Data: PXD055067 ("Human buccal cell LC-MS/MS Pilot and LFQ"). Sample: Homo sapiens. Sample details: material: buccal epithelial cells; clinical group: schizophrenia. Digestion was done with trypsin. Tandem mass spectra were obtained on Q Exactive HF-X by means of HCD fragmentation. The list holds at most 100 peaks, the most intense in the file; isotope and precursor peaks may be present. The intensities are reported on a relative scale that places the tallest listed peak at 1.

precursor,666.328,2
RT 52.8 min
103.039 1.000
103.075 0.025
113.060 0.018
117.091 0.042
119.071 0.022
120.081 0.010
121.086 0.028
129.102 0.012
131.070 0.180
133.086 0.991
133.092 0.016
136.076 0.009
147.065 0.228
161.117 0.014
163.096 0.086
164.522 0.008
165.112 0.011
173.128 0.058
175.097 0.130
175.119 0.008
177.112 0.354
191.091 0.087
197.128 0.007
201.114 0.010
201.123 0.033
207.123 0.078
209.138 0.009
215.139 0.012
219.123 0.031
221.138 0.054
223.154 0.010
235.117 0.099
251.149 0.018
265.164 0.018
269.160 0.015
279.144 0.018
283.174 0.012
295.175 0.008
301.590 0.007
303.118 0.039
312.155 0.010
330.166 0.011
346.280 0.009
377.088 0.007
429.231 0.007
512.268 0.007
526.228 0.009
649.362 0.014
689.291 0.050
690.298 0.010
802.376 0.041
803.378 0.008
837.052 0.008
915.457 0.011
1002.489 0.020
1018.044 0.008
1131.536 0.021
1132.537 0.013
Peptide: SLESLIYM(diox)STR
Reliability: 0.40
Neutral mass: 1330.641 Da
Ions assigned: 136.08 [immonium Y], 173.13 [a2], 175.12 [y1], 201.12 [b2], 312.16 [b3-H2O], 330.17 [b3], 512.27 [b5-H2O], 526.23 [y4], 689.29 [y5], 690.30 [y5 M+1], 802.38 [y6], 803.38 [y6 M+1], 915.46 [y7], 1002.49 [y8], 1131.54 [y9], 1132.54 [y9 M+1]